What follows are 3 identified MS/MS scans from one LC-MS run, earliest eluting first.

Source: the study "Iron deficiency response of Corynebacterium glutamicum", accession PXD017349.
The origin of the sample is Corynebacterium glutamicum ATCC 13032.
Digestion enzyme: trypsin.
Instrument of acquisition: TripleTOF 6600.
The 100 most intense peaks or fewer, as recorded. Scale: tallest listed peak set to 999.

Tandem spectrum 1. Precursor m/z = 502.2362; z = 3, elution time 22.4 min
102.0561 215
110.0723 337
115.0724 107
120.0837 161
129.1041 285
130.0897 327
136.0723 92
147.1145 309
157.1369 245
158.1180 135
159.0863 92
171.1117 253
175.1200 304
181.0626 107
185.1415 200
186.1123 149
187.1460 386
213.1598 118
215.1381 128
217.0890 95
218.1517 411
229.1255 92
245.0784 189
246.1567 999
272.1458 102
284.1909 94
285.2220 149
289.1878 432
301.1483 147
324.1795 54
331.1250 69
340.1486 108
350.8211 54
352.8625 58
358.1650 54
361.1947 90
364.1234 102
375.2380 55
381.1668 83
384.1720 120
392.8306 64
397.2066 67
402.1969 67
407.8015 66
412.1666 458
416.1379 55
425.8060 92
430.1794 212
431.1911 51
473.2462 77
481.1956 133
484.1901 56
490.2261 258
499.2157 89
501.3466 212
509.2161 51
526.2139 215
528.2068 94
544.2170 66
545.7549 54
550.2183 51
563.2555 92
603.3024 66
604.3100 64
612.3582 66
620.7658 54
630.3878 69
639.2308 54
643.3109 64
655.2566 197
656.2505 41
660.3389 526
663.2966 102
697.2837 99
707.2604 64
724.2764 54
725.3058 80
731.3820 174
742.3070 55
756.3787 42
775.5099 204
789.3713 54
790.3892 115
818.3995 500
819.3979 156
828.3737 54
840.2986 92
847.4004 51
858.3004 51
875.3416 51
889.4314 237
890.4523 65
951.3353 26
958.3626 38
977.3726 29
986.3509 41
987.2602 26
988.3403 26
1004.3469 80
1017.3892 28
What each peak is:
mz,ion
147.1145,y1+ +K
218.1517,y2+ +A
289.1878,y3+ +A
630.3878,y6+ +ELV
430.1794,b3+ +EYH
544.2170,b4+ +N
1004.3469,b8+
129.1041,y1-H2O+
130.0897,y1-NH3+
412.1666,b3-H2O+
526.2139,b4-H2O+
655.2566,b5-H2O+
858.3004,b7-NH3+
986.3509,b8-H2O+
550.2183,b9-H2O++
102.0561,a1+
331.1250,int(NES)
358.1650,int(DEL)
110.0723,immonium H
Assignment: EYHNESDELVAAK, probability 0.99
Modified residues: none; Bond coverage: 7 of 12; Source protein: Triosephosphate isomerase (tpiA, P19583)

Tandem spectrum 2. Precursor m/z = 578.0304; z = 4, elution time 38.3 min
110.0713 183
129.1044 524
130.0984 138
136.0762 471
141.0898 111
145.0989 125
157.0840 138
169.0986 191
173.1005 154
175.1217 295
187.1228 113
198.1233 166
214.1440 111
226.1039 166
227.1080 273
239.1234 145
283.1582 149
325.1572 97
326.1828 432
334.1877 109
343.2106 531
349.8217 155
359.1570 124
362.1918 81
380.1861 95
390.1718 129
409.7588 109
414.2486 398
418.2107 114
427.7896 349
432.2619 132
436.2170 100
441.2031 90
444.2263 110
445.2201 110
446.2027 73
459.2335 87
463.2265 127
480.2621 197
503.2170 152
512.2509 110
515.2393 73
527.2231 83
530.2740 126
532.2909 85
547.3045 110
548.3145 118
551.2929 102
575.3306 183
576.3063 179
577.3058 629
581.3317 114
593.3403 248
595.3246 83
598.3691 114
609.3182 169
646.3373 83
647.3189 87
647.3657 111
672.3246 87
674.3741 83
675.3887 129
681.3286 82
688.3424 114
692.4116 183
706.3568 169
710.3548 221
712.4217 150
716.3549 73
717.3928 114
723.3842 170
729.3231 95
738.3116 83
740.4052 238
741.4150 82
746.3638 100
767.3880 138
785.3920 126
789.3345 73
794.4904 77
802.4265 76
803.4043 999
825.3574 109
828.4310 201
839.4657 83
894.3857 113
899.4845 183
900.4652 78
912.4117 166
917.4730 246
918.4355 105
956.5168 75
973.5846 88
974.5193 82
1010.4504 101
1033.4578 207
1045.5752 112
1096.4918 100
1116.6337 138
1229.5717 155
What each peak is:
mz,ion
432.2619,y3+ +REK
710.3548,y5+ +YD
825.3574,y6+ +D
912.4117,y7+ +S
839.4657,b7+
129.1044,y1-H2O+
414.2486,y3-H2O+
894.3857,y7-H2O+
325.1572,b3-NH3+
593.3403,b5-H2O+
692.4116,b6-H2O+
532.2909,b9-H2O++
136.0762,immonium Y
Assignment: VNQIRVEIENSDSDYDREK, probability 0.90
Modified residues: none; Bond coverage: 5 of 18; Source protein: Chaperonin GroEL 2 (groEL2, Q8NM64)
Likely co-fragmented peptide: QLHTLVATAAGSKDDPEYAPAR/4 at m/z 578.55, with y1+ 175.1217, y3+ 343.2106, b4+ 480.2621, y6+ 706.3568, y7+ 803.4043, y8+ 918.4355

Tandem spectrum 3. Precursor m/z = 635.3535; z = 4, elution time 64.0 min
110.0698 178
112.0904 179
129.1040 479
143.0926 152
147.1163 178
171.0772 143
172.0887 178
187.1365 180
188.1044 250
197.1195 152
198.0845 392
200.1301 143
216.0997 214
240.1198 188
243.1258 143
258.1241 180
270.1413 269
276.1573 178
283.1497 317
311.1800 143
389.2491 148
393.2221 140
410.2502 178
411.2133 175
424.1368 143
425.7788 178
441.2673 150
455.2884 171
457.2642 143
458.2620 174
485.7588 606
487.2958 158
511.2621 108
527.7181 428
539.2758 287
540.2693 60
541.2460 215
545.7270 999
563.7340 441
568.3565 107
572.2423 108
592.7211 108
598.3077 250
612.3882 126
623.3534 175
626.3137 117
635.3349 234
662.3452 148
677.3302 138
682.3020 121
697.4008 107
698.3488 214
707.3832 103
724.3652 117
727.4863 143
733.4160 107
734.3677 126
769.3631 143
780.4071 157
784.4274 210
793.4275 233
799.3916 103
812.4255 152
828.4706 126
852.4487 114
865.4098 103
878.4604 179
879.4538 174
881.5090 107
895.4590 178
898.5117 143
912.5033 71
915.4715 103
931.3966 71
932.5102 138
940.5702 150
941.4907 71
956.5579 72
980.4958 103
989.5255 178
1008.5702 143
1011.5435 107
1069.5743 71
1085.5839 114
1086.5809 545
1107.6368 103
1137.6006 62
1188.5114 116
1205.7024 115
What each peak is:
mz,ion
147.1163,y1+ +K
276.1573,y2+ +E
733.4160,y6+
932.5102,y8+ +QA
989.5255,y9+ +G
1086.5809,y10+ +P
216.0997,b2+ +NT
1011.5435,b19++
129.1040,y1-H2O+
915.4715,y8-NH3+
1069.5743,y10-NH3+
626.3137,b6-NH3+
188.1044,a2+
Assignment: NTIQSVNQLKNLVPGQASEKLEK, probability 0.90
Modified residues: none; Bond coverage: 8 of 22; Source protein: Hypothetical membrane protein (Cgl0298, Q8NTK9)